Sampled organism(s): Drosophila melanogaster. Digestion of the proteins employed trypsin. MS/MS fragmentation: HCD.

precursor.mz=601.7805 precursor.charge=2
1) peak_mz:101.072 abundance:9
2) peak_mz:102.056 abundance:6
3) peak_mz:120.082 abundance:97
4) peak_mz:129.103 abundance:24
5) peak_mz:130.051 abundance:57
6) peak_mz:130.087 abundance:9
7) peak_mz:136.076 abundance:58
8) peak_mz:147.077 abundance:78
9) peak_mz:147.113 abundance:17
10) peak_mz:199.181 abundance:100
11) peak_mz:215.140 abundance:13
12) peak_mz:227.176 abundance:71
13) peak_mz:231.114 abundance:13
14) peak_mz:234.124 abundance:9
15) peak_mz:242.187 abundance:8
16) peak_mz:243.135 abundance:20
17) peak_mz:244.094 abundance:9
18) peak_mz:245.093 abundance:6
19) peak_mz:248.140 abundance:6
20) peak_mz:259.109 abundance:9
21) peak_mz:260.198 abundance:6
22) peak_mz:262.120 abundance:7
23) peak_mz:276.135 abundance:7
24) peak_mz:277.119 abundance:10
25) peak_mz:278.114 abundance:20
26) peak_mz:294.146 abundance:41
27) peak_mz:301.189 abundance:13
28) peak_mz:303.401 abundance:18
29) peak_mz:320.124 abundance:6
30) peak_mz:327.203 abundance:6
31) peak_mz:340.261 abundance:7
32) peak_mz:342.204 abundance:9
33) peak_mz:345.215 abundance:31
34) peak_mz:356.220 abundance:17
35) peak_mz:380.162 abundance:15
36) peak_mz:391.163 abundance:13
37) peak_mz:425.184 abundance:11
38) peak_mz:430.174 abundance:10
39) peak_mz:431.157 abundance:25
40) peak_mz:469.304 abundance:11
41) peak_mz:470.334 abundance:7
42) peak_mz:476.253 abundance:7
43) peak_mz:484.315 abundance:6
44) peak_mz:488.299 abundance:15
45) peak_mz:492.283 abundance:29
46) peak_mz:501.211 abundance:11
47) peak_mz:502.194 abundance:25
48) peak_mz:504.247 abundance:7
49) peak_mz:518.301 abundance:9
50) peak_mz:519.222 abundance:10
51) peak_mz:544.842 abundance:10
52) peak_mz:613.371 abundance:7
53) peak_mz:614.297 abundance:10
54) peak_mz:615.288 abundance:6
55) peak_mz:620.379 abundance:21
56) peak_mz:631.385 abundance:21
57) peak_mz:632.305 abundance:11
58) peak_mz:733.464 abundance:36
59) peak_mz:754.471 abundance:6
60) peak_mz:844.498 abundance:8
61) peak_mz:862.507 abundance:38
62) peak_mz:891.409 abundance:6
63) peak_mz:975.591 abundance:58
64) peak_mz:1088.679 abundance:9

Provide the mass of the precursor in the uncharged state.
1201.546 Da, where the mass equals 2 times (m/z − 1.00728).

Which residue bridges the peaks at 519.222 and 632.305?
Measured gap 113.083 versus residue mass 113.084: a match to leucine or isoleucine (L/I).

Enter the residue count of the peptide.
10 amino acid residues.

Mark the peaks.
immonium F	120.082
y1	147.077
immonium Y	136.076
y1-NH3	130.051
y2	294.146
b5-NH3	502.194
b4-NH3	431.157
y3-NH3	391.163
b5-H2O	501.211
int. YNF	425.184
b6	632.305
b5	519.222
b6-H2O	614.297
y2-NH3	277.119
b4-H2O	430.174
b2-NH3	259.109
a1	101.072
int. GDA	244.094
b2	276.135
int. FGD	320.124
b8-H2O	891.409
a2	248.140

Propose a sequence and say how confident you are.
1. QFGDAIYNFQ (very high, 99%)